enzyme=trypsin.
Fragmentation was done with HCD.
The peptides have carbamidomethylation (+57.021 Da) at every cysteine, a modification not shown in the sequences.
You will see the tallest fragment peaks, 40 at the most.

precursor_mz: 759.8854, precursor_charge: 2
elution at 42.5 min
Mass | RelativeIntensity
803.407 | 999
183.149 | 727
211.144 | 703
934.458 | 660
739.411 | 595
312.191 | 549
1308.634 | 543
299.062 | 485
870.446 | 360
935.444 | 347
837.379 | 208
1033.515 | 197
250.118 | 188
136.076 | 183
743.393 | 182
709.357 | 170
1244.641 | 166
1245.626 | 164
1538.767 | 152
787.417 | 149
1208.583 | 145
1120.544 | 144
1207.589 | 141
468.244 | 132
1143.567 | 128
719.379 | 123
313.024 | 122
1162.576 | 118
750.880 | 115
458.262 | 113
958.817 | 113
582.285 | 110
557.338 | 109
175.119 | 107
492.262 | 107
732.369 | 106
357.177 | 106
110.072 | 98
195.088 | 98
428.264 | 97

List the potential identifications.
PLTSSVMPVDVAM[Oxidation]R, high, 95%

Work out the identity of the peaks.
175.119 y1, 183.149 a2, 211.144 b2, 312.191 b3, 428.264 y4-CH4SO, 468.244 b5-H2O, 492.262 y4, 739.411 y7-CH4SO, 750.880 precursor-H2O++, 803.407 y7, 870.446 y8-CH4SO, 934.458 y8, 1033.515 y9, 1120.544 y10, 1207.589 y11, 1208.583 y11 iso1, 1308.634 y12

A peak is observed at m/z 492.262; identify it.
m/z 492.262 = y4; the last 4 residues (VAMR), charge 1+.

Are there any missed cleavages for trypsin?
None.